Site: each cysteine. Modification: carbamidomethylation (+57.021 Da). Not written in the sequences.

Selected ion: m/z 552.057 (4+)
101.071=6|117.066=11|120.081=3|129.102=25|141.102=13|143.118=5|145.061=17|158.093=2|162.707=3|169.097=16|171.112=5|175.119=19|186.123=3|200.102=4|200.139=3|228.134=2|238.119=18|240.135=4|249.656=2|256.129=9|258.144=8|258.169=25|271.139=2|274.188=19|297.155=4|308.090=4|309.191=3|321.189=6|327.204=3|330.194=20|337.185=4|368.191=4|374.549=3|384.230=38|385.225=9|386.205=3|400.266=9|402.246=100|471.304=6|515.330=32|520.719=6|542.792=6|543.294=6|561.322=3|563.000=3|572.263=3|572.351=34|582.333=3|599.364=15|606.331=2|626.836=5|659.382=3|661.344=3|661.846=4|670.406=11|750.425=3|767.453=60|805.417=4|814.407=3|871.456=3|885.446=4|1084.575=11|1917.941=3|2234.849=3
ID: AKDQTKAQAAAPASVPAQAPKR, 90%
Mods: none
Elemental formula: C94H161N31O30
Matched intensity: 40%
Backbone bonds with an ion: 10 of 21
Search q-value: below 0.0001
Protein match: Large ribosomal subunit protein eL29 (RPL29, P47914)
Position in protein: 129-150
Taxon: Homo sapiens
Fragment assignments: 101.07 (immonium Q), 158.09 (y1-NH3+), 175.12 (y1+), 200.14 (b2+), 238.12 (PAS-H2O internal), 240.14 (AAP internal), 256.13 (PAS internal), 258.14 (ASV internal), 271.14 (AQA internal), 297.16 (b3-H2O+), 368.19 (PAQA internal), 374.55 (y11+++), 384.23 (y7++), 400.27 (y3+), 471.30 (y4+), 542.79 (b11++), 543.29 (b11++ M+1), 561.32 (y11++), 582.33 (y5-NH3+), 599.36 (y5+), 626.84 (b13++), 661.34 (b14-H2O++), 661.85 (b14-H2O++ M+1), 670.41 (y6+), 750.43 (y7-NH3+), 767.45 (y7+), 871.46 (b8+), 1084.58 (b11+)

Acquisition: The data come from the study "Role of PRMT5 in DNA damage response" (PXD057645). Sample: Homo sapiens. The study examines PRMT5, a symmetric arginine dimethyltransferase, and its interacting nuclear and mitochondrial proteins in human cells, and evaluates arginine methylation of these partners. Conditions of this sample: treatment: untreated. Protease for the digest: trypsin. The instrument in this experiment was Orbitrap Exploris 240; ions were fragmented by HCD.